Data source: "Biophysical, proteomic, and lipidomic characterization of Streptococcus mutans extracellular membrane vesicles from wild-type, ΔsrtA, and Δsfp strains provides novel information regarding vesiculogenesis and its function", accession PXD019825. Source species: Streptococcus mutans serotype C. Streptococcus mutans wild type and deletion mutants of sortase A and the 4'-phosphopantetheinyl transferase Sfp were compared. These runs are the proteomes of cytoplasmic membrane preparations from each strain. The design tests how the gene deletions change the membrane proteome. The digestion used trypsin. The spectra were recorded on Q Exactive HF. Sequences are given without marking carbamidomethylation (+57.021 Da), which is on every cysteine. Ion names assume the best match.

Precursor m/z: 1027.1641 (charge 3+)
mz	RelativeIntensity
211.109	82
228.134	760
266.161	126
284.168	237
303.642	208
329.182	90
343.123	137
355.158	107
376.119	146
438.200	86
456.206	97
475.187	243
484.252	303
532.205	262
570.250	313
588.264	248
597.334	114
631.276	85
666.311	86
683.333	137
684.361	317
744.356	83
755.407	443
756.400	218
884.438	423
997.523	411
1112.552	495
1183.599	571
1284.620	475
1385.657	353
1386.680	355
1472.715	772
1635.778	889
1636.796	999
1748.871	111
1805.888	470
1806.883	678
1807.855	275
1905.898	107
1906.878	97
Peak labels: 211.11 (b2-NH3); 228.13 (b2); 266.16 (y2-H2O); 284.17 (y2); 329.18 (b3); 376.12 (DME internal); 475.19 (VDME internal); 484.25 (y4); 570.25 (b6-H2O); 588.26 (b6); 597.33 (y5); 683.33 (b7-H2O); 684.36 (y6); 755.41 (y7); 884.44 (y8); 997.52 (y9); 1112.55 (y10); 1183.60 (y11); 1284.62 (y12); 1472.72 (y14); 1635.78 (y15); 1748.87 (y16); 1805.89 (y17); 1806.88 (y17 iso1)
Peptide call: NLTDGSIVDMEVGIYSTTADIEASIAEHK (confidence 0.99)
Modified residues: none
Formula: C131H211N33O50S
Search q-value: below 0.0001
Protein: Cell division protein DivIB (divIB, A0AAX1K0R0)
Precursor neutral mass: 3078.470 Da
Order not shown by the fragments: N1-L2, D4-S6, I7-V12, S16-T17, A26-E27, H28-K29